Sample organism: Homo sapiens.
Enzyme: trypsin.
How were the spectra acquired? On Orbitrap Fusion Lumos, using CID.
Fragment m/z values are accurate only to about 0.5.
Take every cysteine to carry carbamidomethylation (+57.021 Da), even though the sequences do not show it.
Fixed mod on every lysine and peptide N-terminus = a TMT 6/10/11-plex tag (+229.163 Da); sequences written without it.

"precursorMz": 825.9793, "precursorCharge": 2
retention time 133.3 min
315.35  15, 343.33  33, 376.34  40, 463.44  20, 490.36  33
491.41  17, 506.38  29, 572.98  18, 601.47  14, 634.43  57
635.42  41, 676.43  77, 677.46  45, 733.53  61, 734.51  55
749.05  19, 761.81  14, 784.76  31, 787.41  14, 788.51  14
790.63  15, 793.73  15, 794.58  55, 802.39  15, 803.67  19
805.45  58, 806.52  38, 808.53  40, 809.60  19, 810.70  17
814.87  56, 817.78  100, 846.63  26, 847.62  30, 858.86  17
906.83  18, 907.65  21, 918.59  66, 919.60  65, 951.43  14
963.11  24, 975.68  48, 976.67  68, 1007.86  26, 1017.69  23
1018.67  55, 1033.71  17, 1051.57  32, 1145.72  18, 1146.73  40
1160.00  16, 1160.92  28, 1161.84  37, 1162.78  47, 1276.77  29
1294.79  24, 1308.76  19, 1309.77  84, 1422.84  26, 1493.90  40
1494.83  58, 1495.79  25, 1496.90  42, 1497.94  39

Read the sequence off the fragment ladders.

In neutral form, the 2+ precursor at m/z 825.9793 has a mass of 1649.944 Da.

y series, C-terminal residue first, counted from water plus a proton (19.018):
y1 376.34: +357.32 = K(+229.16)
y2 490.36: +114.02 = N
y 676.43: +186.07 = possibly W, or A + D, or E + G, or S + V
y 805.45: +129.02 = E
y 918.59: +113.14 = L/I
y 1017.69: +99.10 = V
y 1145.72: +128.03 = Q
y 1308.76: +163.04 = Y
From the end of the y ladder to the whole peptide (MH+): 342.19 = L/I with the terminal +229.16

Start at 1.007 (a proton) and follow the b series from the N-terminus:
b1 343.33: +342.32 = L/I with the terminal +229.16
b2 506.38: +163.05 = Y
b3 634.43: +128.05 = Q
b4 733.53: +99.10 = V
b5 846.63: +113.10 = L/I
b6 975.68: +129.05 = E

Putting the steps together: LYQVLE(186.07 Da)NK. This is not a full sequence. L = Leu or Ile.

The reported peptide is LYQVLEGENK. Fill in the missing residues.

186.07 Da is GE, whose residues add up to 186.064.
Total: 1649.939 Da calculated, 1649.944 Da from the precursor.

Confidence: 0.99
Peaks accounted for: [(376.34, "y1"), (490.36, "y2"), (676.43, "y4"), (805.45, "y5"), (918.59, "y6"), (1017.69, "y7"), (1145.72, "y8"), (1308.76, "y9"), (343.33, "b1"), (506.38, "b2"), (634.43, "b3"), (733.53, "b4"), (846.63, "b5"), (975.68, "b6"), (601.47, "y3-H2O"), (787.41, "y5-H2O"), (788.51, "y5-NH3"), (315.35, "a1"), (677.46, "y4 isotope"), (806.52, "y5 isotope")]